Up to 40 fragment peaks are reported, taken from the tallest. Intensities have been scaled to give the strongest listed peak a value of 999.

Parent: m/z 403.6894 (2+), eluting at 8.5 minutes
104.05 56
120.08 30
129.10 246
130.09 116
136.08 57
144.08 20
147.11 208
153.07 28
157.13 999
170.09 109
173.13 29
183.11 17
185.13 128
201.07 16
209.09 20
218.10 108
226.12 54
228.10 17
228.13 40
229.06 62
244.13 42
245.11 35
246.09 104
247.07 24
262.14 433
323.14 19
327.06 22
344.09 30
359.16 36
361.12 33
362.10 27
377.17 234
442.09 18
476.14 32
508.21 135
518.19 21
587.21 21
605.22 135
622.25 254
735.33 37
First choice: ALNMDDK
Estimated confidence: firm
PTMs: none; Elemental formula: C32H55N9O13S; Theoretical neutral mass: 805.3640 Da; Error: +0.3 ppm; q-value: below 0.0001; Organism: Mus musculus
Peak assignments: 104.05 imm(M), 129.10 y1-H2O, 130.09 y1-NH3, 147.11 y1, 157.13 a2, 185.13 b2, 228.13 int. LN, 244.13 y2-H2O, 245.11 y2-NH3, 246.09 y4-NH3++, 247.07 int. MD, 262.14 y2, 359.16 y3-H2O, 361.12 int. NMD, 362.10 int. MDD, 377.17 y3, 476.14 int. NMDD, 508.21 y4, 605.22 y5-NH3, 622.25 y5, 735.33 y6

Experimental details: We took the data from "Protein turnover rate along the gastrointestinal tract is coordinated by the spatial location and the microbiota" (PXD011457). The sample derives from Mus musculus. Conditions of this sample: fraction: SAX fraction pH 3. The proteins had been digested by trypsin. The data were collected using HCD fragmentation.